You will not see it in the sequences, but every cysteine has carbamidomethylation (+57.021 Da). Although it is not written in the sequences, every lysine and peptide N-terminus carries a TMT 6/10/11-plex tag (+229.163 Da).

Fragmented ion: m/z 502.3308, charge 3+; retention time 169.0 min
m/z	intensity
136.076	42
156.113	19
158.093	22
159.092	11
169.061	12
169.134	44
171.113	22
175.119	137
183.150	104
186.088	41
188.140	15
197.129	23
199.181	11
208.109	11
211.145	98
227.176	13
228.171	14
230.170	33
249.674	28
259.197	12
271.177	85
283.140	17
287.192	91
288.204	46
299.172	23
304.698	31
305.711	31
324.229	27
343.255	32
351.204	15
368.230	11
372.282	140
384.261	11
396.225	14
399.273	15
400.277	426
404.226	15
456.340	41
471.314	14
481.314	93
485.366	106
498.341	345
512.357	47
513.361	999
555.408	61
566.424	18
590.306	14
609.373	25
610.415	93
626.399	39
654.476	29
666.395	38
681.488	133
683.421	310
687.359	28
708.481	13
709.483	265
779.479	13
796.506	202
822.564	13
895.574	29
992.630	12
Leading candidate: GLLPVLGQPIIR
P(correct): 99%
Mods: only the fixed ones
Molecular formula: C68[13C]4H126N17[15N]O16
Share of listed intensity explained: 89%
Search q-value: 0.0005
Taxon: Homo sapiens
Neutral mass: 1503.971 Da
Order taken from the database: P9-I10
Peaks accounted for: 158.093 y1-NH3; 169.134 internal PV-CO; 171.113 internal LG; 175.119 y1; 183.150 internal LP-CO; 186.088 internal GQ; 197.129 internal PV; 199.181 internal LL-CO; 211.145 internal LP; 227.176 internal LL; 230.170 whole tag; 249.674 y4++; 259.197 a1; 271.177 y2-NH3; 283.140 internal GQP; 287.192 b1; 288.204 y2; 299.172 internal LGQ; 324.229 internal LLP; 372.282 a2; 384.261 y3-NH3; 396.225 internal LGQP; 400.277 b2; 481.314 y4-NH3; 485.366 a3; 498.341 y4; 513.361 b3; 609.373 y5-NH3; 610.415 b4; 626.399 y5; 666.395 y6-NH3; 681.488 a5; 683.421 y6; 709.483 b5; 779.479 y7-NH3; 796.506 y7; 822.564 b6; 895.574 y8; 992.630 y9
Likely also present: LLVVYPWTQR, 3+, precursor 501.97. Ions: 404.226 y3; 456.340 b2; 555.408 b3; 590.306 y4; 654.476 b4; 687.359 y5

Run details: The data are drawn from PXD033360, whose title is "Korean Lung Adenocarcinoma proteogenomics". Sampled organism(s): Homo sapiens. Proteogenomic study of lung adenocarcinoma in never-smokers lacking EGFR and ALK alterations, integrating genome, transcriptome and TMT-based proteome and phosphoproteome of tumors and adjacent normal tissue. Tumors were classified into proliferation, immune, angiogenesis and metabolism subgroups with distinct outcomes. Each run is one high-pH fraction of a TMT 10-plex set mixing several patients' samples. Sample details: material: lung tissue; clinical group: never-smoker lung adenocarcinoma without EGFR or ALK alteration; extract: tryptic peptides, high-pH reversed-phase fraction, global proteome; fraction: 7. Proteolysis was carried out with trypsin. The instrument was Q Exactive, and the fragmentation method was HCD.